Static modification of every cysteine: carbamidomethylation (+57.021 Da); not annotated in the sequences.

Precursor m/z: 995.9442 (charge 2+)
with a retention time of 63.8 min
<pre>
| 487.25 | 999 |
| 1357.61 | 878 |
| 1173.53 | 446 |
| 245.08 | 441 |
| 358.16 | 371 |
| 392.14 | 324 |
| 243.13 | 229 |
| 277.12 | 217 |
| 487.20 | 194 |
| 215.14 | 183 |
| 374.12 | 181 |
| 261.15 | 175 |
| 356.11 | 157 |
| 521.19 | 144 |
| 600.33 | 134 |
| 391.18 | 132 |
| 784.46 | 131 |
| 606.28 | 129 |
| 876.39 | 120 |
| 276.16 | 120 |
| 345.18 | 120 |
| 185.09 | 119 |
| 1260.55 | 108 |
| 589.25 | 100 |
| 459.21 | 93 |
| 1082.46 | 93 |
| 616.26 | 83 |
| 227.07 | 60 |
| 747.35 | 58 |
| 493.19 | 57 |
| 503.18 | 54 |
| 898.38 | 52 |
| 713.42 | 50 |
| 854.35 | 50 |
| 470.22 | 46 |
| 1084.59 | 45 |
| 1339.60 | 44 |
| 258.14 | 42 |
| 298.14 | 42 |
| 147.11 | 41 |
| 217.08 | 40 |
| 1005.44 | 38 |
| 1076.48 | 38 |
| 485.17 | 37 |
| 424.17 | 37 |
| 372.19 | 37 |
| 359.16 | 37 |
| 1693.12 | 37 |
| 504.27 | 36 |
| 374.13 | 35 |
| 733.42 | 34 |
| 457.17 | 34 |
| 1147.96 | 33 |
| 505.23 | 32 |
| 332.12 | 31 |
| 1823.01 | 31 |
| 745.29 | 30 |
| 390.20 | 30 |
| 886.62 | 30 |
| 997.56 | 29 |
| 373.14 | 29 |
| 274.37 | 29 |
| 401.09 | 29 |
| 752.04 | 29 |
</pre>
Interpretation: IEDEFPSPAEENELDEK (confidence 99%)
Modified residues: none
Calculated monoisotopic mass: 1989.8691 Da
Precursor mass error: +2.4 ppm
Share of listed intensity explained: 64%
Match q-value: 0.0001
Precursor neutral mass: 1989.874 Da
Peak assignments:
* 147.11 = y1
* 185.09 = internal PS
* 215.14 = a2
* 217.08 = internal ED-CO
* 227.07 = internal ED-H2O
* 243.13 = b2
* 245.08 = internal ED
* 258.14 = y2-H2O
* 276.16 = y2
* 277.12 = internal EF
* 298.14 = internal PAE
* 356.11 = internal EDE-H2O
* 358.16 = b3
* 373.14 = internal EEN
* 374.12 = internal EDE
* 374.13 = internal DEF-H2O
* 391.18 = y3
* 392.14 = internal DEF
* 459.21 = a4
* 487.20 = b4
* 504.27 = y4
* 521.19 = internal EDEF
* 616.26 = b5-H2O
* 747.35 = y6
* 876.39 = y7
* 1005.44 = y8
* 1076.48 = y9
* 1173.53 = y10
* 1260.55 = y11
* 1339.60 = y12-H2O
* 1357.61 = y12

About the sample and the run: Digestion protease: trypsin. The peptides were measured on Q Exactive.